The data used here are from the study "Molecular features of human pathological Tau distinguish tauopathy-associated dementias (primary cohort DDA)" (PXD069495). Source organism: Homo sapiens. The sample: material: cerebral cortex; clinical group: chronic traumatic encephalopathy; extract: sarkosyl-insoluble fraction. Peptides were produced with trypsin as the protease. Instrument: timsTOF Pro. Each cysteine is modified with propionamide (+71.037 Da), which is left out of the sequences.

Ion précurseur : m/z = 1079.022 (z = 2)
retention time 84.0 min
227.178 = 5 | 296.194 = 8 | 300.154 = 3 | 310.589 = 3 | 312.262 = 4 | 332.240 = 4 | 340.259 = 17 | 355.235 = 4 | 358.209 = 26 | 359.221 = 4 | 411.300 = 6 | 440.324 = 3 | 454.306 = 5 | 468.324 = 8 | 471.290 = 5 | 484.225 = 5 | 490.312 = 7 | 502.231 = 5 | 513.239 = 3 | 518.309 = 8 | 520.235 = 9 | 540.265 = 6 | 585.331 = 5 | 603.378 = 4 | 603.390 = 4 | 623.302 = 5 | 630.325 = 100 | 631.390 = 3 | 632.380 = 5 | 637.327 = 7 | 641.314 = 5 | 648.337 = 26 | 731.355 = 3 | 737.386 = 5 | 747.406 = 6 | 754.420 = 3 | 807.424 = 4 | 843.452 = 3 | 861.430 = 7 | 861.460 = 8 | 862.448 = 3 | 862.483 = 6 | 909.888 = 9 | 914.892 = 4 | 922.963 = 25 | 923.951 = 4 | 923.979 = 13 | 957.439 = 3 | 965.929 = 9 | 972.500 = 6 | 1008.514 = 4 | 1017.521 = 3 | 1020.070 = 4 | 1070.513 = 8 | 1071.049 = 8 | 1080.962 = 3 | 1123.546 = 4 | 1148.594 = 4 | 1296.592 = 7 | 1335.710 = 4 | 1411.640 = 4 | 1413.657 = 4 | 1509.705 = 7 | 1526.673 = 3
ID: LLLAGYDDFNCNVW(ox)DALK, likely
Measured neutral mass: 2156.029 Da
Fragment matches: 630.33 y5-H2O+, 648.34 y5+, 340.26 b3+, 965.93 y16++, 468.32 b5+, 861.46 y7+, 1070.51 p-NH3++, 1509.71 b13+, 861.43 b8+, 1296.59 b11+, 747.41 y6+, 411.30 b4+, 502.23 int. W(ox)DAL, 227.18 b2+, 355.24 int. LLAG, 312.26 a3+, 1008.51 b9+, 603.39 a6+, 1411.64 y11+, 1526.67 y12+, 440.32 a5+, 631.39 b6+, 957.44 y16-NH3++, 843.45 y7-H2O+